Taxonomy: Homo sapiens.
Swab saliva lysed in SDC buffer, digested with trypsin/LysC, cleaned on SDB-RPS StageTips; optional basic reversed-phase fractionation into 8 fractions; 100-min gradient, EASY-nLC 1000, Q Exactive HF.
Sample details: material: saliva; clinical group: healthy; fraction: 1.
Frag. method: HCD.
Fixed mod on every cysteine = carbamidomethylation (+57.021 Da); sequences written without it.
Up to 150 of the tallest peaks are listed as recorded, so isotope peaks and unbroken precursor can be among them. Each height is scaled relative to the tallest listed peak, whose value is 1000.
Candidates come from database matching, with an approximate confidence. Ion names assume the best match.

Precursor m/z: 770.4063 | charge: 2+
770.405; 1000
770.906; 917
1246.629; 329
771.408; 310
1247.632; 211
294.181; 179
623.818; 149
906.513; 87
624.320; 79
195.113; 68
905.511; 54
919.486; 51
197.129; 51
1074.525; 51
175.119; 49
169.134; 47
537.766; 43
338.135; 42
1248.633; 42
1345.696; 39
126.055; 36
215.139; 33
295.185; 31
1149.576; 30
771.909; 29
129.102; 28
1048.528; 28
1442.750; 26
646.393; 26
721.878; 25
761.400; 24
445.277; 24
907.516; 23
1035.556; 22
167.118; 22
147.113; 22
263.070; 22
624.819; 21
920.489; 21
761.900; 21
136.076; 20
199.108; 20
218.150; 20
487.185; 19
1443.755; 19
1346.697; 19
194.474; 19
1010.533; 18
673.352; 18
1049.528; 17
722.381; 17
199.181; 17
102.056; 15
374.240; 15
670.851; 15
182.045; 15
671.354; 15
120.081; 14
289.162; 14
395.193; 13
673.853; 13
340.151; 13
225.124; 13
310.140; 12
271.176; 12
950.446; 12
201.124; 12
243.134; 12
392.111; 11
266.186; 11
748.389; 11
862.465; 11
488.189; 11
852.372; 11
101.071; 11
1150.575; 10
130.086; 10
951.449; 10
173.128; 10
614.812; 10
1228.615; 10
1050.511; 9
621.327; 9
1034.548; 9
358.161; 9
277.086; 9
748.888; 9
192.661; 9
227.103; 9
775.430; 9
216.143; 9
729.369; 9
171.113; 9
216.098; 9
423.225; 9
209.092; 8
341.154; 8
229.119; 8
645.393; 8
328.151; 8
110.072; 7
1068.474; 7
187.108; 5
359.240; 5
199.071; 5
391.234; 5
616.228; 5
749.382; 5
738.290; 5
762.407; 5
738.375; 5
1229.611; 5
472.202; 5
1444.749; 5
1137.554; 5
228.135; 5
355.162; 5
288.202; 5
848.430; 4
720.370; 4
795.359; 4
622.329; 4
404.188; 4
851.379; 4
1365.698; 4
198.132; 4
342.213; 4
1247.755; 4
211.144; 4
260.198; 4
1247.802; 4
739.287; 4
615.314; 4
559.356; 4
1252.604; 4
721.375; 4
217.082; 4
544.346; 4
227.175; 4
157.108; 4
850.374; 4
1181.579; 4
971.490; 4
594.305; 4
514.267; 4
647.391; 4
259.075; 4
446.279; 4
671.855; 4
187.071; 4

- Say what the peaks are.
  102.056 imm. E, 157.108 y(1)-18, 167.118 a(2), 169.134 int(PV-28), 171.113 int(PT-28), 173.128 int(SL-28), 175.119 y(1), 187.071 int(EG), 195.113 b(2), 197.129 int(PV), 198.132 int(PV)+i, 199.071 int(SE-18), 199.108 int(PT), 201.124 int(SL), 217.082 int(SE), 266.186 a(3), 271.176 y(2)-17, 288.202 y(2), 294.181 b(3), 295.185 b(3)+i, 310.140 int(PTE-18), 328.151 int(PTE), 342.213 y(3)-17, 359.240 y(3), 391.234 b(4), 423.225 y(8)-17^2, 472.202 int(PTEGS), 559.356 y(5), 614.812 y(12)-18^2, 615.314 y(12)-18^2+i, 621.327 b(6), 622.329 b(6)+i, 623.818 y(12)^2, 624.320 y(12)^2+i, 624.819 y(12)^2+2i, 646.393 y(6), 647.391 y(6)+i, 673.352 y(13)^2, 673.853 y(13)^2+i, 721.878 y(14)^2, 722.381 y(14)^2+i, 761.400 p-18^2, 761.900 p-18^2+i, 762.407 p-18^2+2i, 770.405 p^2, 770.906 p^2+i, 771.408 p^2+2i, 771.909 p^2+3i, 775.430 y(7), 862.465 y(8), 919.486 y(9), 920.489 y(9)+i, 1048.528 y(10), 1049.528 y(10)+i, 1149.576 y(11), 1150.575 y(11)+i, 1181.579 b(12), 1228.615 y(12)-18, 1229.611 y(12)-18+i, 1246.629 y(12), 1247.632 y(12)+i, 1248.633 y(12)+2i, 1252.604 b(13), 1345.696 y(13), 1346.697 y(13)+i, 1365.698 b(14), 1442.750 y(14), 1443.755 y(14)+i, 1444.749 y(14)+2i

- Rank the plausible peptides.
    PPVPTEGSESSLALR, probability 99%

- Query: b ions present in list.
  b2, b3, b4, b6, b12, b13 and b14.